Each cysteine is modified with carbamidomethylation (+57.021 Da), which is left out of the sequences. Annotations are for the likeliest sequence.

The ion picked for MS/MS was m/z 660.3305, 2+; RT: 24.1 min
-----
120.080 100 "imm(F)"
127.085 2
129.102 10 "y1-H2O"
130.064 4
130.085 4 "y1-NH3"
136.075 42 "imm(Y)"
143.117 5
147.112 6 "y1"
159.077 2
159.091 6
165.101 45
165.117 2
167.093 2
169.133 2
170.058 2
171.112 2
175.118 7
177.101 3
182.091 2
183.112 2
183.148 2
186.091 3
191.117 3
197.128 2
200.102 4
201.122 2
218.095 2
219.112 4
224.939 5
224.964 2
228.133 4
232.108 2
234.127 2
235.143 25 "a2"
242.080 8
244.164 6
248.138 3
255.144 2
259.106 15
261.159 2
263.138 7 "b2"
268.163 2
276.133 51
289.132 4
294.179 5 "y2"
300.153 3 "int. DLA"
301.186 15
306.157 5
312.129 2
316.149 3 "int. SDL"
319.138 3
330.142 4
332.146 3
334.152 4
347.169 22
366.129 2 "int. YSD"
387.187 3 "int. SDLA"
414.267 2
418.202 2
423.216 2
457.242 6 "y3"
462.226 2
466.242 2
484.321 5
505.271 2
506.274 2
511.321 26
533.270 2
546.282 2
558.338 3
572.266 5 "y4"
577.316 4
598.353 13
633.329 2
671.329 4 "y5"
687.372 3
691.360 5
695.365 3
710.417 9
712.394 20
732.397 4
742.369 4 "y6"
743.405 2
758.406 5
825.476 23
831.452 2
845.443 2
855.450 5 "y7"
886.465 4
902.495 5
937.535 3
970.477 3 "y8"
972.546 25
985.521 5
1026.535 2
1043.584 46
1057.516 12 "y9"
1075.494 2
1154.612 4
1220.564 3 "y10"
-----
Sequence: VYSDLAVDYFK
How sure: 0.99
Elemental formula: C63H90N12O19; Calculated monoisotopic mass: 1318.6445 Da; Error: +1.5 ppm; Share of listed intensity explained: 33%

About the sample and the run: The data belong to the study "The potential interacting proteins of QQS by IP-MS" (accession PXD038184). The sample comes from Arabidopsis thaliana. Recorded for this sample: material: anthers; time: flower stage 12-15; extract: immunoprecipitate. enzyme=trypsin. Setup: LTQ, HCD.